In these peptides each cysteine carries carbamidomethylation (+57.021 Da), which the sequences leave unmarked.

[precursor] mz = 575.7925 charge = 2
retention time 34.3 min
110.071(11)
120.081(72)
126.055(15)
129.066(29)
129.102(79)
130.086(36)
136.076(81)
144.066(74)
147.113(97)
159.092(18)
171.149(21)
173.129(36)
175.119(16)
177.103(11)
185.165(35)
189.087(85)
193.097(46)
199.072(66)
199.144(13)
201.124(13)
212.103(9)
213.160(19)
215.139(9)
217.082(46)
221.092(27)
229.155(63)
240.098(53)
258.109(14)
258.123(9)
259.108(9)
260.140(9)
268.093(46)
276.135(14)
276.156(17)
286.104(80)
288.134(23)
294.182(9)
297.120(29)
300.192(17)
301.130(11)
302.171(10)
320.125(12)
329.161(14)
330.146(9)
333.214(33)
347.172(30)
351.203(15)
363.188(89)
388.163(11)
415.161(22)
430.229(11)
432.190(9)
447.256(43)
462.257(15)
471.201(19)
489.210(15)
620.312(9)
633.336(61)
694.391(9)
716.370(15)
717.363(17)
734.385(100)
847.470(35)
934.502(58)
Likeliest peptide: DTSLTWNSVK, confident, 99%
PTMs: none; Elemental formula: C50H79N13O18; Calculated mass: 1149.5666 Da; Intensity explained: 53%; Backbone bonds with an ion: 7 of 9; Protein match: Lactotransferrin (LTF, P02788); Observed mass: 1149.570 Da
Labelled peaks: 129.102 [y1-H2O]; 130.086 [y1-NH3]; 147.113 [y1]; 159.092 [Imm-W]; 173.129 [internal-SL-CO]; 189.087 [a2]; 199.072 [b2-H2O]; 201.124 [internal-SL]; 215.139 [internal-LT]; 217.082 [b2]; 229.155 [y2-NH3]; 260.140 [internal-TW-CO]; 286.104 [b3-H2O]; 288.134 [internal-TW]; 301.130 [internal-WN]; 302.171 [internal-TSL]; 333.214 [y3]; 388.163 [internal-WNS]; 430.229 [y4-NH3]; 447.256 [y4]; 489.210 [internal-TWNS]; 633.336 [y5]; 716.370 [y6-H2O]; 717.363 [y6-NH3]; 734.385 [y6]; 847.470 [y7]; 934.502 [y8]

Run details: Species sampled: Homo sapiens. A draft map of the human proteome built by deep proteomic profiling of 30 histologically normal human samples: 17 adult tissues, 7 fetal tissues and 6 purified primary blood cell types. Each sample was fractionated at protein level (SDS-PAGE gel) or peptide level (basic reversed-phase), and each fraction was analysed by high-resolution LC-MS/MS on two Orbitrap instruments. Experimental condition: clinical group: histologically normal; time: adult; material: kidney; extract: basic reversed-phase peptide fractionation; method: basic reversed-phase fractionation, LTQ Orbitrap Velos; fraction: 03. Precursor fragmentation: HCD.